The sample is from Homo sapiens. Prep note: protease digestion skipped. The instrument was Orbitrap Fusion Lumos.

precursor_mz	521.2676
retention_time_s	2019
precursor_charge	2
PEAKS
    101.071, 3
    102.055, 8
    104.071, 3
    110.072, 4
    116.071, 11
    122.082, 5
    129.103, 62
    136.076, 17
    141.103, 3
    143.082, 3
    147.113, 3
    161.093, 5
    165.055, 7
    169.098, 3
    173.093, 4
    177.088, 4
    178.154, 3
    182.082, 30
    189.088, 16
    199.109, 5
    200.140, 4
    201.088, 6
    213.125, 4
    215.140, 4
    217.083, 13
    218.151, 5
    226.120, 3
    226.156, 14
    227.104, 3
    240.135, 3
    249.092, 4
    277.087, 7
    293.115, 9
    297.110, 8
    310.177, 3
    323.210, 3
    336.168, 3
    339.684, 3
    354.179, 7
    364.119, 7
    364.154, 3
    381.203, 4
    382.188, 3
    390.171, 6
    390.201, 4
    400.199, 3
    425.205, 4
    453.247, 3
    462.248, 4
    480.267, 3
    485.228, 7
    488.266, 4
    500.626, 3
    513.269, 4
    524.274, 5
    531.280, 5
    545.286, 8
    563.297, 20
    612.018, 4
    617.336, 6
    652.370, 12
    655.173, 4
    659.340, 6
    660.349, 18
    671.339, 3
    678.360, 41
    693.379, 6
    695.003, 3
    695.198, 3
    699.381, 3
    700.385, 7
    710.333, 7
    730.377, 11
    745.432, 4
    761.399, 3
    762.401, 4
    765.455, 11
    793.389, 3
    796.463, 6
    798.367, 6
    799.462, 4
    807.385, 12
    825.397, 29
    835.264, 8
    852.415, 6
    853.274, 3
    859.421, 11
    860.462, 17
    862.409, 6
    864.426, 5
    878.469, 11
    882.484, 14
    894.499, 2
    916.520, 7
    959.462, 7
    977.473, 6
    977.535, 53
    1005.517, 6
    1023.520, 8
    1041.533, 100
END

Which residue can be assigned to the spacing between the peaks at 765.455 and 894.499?
The spacing of 129.044 matches glutamate (E), whose residue mass is 129.043.

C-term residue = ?
Residue: tyrosine (Y).

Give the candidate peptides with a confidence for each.
M(+15.99)EIKVKDY (prob. 99%)

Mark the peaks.
| m/z | ion |
|---|---|
| 102.055 | Imm-E |
| 136.076 | Imm-Y |
| 182.082 | y1 |
| 249.092 | a2 |
| 277.087 | b2 |
| 297.110 | y2 |
| 390.171 | b3 |
| 425.205 | y3 |
| 524.274 | y4 |
| 617.336 | b5 |
| 652.370 | y5 |
| 745.432 | b6 |
| 765.455 | y6 |
| 796.463 | b7-CH4SO |
| 860.462 | b7 |
| 894.499 | y7 |
| 1041.533 | precursor |